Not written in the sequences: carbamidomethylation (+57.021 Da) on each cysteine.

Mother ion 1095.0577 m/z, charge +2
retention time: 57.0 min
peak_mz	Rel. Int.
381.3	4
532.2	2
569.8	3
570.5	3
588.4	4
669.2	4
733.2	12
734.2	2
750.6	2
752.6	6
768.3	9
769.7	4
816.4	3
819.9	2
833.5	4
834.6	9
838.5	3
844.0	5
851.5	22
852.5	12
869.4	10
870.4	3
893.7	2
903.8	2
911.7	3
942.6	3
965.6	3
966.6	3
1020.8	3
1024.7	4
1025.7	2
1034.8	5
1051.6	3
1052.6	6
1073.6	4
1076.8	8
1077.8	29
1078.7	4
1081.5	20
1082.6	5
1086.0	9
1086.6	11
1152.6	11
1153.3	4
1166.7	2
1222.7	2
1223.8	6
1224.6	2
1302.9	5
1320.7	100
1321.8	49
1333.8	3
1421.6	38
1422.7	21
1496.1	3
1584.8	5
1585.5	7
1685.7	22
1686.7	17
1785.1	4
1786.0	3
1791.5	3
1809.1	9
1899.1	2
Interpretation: QYLVTYTPAAGGETQEVTVR(+6), 99%
Formula: C90[13C]6H151N25O33 | Theoretical neutral mass: 2188.1107 Da | Share of listed intensity explained: 70% | Source protein: Collagen alpha-1(XII) chain (Col12a1, Q60847) | Residues: 843-862 | Taxon: Mus musculus | Neutral mass: 2188.101 Da | Residues the ladder does not order: Q1-L3, T14-V17, T18-R20
Peak identities:
y3: 381.3
y7: 838.5
y9: 1024.7
y10: 1081.5
y11: 1152.6
y12: 1223.8
y13: 1320.7
y14: 1421.6
y15: 1584.8
y16: 1685.7
y17: 1785.1
b6: 768.3
b7: 869.4
b8: 966.6
b12: 1222.7
b17: 1809.1
y16-H2O++: 834.6
b5-NH3: 588.4
b7-H2O: 851.5
b13-H2O: 1333.8
precursor-H2O++: 1086.0
b7 isotope: 870.4
y9 isotope: 1025.7
y10 isotope: 1082.6
y12 isotope: 1224.6
y13 isotope: 1321.8
y14 isotope: 1422.7
y16 isotope: 1686.7
y17 isotope: 1786.0

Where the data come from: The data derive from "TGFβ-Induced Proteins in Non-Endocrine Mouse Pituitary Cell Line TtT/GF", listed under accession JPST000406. The sample material stems from Mus musculus. Recorded for this sample: strain: TtT/GF; material: cultured cells; silac mix: vehicle (light) and TGFβ (heavy); fraction: fraction 4. Digestion: trypsin. What were the spectra measured on? LTQ Orbitrap. Low-resolution MS/MS; allow 0.5 m/z on fragment masses.